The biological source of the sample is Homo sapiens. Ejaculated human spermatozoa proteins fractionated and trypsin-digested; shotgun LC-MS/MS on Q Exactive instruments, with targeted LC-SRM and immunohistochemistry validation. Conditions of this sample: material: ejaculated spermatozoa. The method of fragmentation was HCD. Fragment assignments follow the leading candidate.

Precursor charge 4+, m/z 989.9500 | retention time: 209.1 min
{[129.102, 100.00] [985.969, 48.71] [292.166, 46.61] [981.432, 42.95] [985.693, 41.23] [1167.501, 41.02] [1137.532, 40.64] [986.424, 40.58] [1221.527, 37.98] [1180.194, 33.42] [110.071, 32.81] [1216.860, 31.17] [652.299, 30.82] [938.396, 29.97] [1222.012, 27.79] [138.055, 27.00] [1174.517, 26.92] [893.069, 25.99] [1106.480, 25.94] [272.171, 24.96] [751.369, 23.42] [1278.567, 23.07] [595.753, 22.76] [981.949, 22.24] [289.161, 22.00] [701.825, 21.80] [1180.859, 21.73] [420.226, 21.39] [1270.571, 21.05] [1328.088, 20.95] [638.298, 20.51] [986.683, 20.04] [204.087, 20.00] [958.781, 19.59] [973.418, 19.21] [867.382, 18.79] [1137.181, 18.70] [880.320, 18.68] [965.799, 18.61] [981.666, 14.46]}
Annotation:
y2 +RN	289.161
y7	938.396
y9 +TQ	1167.501
y16++	973.418
y18++ +HE	1106.480
y20++ +TE	1221.527
b2 +YK	292.166
b3 +Q	420.226
b10++	595.753
b11++ +I	652.299
b12++ +V	701.825
b22++	1270.571
b23+++ +H	893.069
precursor-NH3++++	985.693
imm H	110.071
Call: YKQESSESHNIVITEHEVAQDDHLTQQYNEDRN
Confidence in the match: highly likely
Not ruled out: none
Modified residues: none | Formula: C165H250N50O64 | Calculated mass: 3955.7845 Da | Error: -3.4 ppm | Bonds covered: 13 of 32 | From protein: Semenogelin-2 (SEMG2, Q02383) | Measured neutral mass: 3955.771 Da | Order not fixed by the main ion series: Y1-K2, E4-N10, T14-E15, H16-E17, V18-D22, T25-Q26, Q27-D31, R32-N33